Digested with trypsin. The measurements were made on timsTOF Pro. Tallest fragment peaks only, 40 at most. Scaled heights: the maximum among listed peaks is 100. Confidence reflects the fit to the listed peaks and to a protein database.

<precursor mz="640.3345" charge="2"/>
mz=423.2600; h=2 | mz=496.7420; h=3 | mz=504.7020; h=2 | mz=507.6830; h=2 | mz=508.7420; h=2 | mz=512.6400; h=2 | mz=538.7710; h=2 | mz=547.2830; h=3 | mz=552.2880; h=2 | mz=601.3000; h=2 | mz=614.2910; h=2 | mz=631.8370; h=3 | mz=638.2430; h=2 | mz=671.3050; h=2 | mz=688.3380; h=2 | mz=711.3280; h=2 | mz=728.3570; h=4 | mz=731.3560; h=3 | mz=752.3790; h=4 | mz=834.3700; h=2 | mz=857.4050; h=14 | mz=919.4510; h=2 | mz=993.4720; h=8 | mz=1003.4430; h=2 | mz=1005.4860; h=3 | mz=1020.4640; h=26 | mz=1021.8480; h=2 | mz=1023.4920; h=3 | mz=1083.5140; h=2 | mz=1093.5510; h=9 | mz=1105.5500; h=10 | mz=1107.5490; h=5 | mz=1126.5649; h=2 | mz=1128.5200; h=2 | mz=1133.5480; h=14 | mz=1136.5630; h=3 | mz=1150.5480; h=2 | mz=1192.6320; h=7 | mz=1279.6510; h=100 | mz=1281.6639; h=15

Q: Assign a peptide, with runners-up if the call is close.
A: SVANRAEEYLK
Confidence: very high
Could also be: none

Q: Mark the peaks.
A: 423.2600 = y3, 538.7710 = y9-NH3²⁺, 547.2830 = y9²⁺, 552.2880 = y4, 711.3280 = b7-NH3, 728.3570 = b7, 752.3790 = y6, 857.4050 = b8, 1003.4430 = b9-NH3, 1005.4860 = y8-NH3, 1020.4640 = b9, 1093.5510 = y9, 1105.5500 = a10, 1133.5480 = b10, 1192.6320 = y10, 1279.6510 = precursor

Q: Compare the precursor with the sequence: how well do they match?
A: Compared with the calculated m/z (640.3357), the error amounts to -1.8 ppm.